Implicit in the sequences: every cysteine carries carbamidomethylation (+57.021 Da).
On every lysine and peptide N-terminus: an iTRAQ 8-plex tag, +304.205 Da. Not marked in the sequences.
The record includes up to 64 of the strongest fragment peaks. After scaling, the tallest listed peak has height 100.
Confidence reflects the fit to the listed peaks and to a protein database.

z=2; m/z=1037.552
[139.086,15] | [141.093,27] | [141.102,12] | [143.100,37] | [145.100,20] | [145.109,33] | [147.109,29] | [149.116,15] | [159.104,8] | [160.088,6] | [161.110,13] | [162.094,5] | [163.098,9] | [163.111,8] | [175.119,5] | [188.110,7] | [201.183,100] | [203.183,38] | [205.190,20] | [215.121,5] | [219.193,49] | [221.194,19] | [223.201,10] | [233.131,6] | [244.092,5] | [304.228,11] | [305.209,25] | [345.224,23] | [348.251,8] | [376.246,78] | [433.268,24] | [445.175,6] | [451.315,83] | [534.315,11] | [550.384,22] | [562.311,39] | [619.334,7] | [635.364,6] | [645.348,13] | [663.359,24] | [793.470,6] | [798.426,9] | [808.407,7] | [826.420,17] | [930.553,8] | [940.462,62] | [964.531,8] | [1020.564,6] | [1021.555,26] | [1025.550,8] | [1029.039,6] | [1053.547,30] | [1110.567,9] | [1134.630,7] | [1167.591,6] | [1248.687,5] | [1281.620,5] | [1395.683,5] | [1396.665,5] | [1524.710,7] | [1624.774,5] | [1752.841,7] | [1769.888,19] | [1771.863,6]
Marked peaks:
451.315 → y1 +K
550.384 → y2 +V
793.470 → y4 +NE
964.531 → y6 +GN
1021.555 → y7 +G
1134.630 → y8 +I
1248.687 → y9 +N
376.246 → b1 +A
433.268 → b2 +G
562.311 → b3 +E
663.359 → b4 +T
826.420 → b5 +Y
940.462 → b6 +N
1053.547 → b7 +I
1110.567 → b8 +G
1167.591 → b9 +G
1281.620 → b10 +N
1395.683 → b11 +N
1524.710 → b12 +E
645.348 → b4-H2O
808.407 → b5-H2O
348.251 → a1
534.315 → a3
635.364 → a4
798.426 → a5
1025.550 → a7
1029.039 → prec-NH3²⁺
244.092 → int. NE
305.209 → cleaved tag
Candidate peptides:
1. AGETYNIGGNNEVK [0.99]
Mods: only the fixed ones | Matched intensity: 48% | Cleavages seen: 13 of 13 | From protein: dTDP-glucose 4,6-dehydratase (rfbB, B0JI19) | Measured neutral mass: 2073.089 Da | Order not fixed by the main ion series: none

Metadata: The sample under study is from Microcystis aeruginosa. The study asks how phosphorus limitation changes the proteome of the bloom-forming cyanobacterium Microcystis aeruginosa FACHB-905 and its microcystin production. Cultures were grown for 7 days at 5.4, 0.054 or 0 mg/L phosphorus, and biological replicates were combined in one 8-plex iTRAQ experiment. The runs are the 15 SCX fractions of that single labelled mixture. The sample: strain: FACHB-905; material: cells; medium: BG-11 with varied phosphorus; time: 7 days; mixed conditions: phosphorus 5.4 mg/L (2 replicates), 0.054 mg/L (3 replicates), 0 mg/L (3 replicates); fraction: SCX fraction 6. Cleavage enzyme: trypsin. The peptide ions were fragmented by HCD; the mass spectrometer was Q Exactive HF.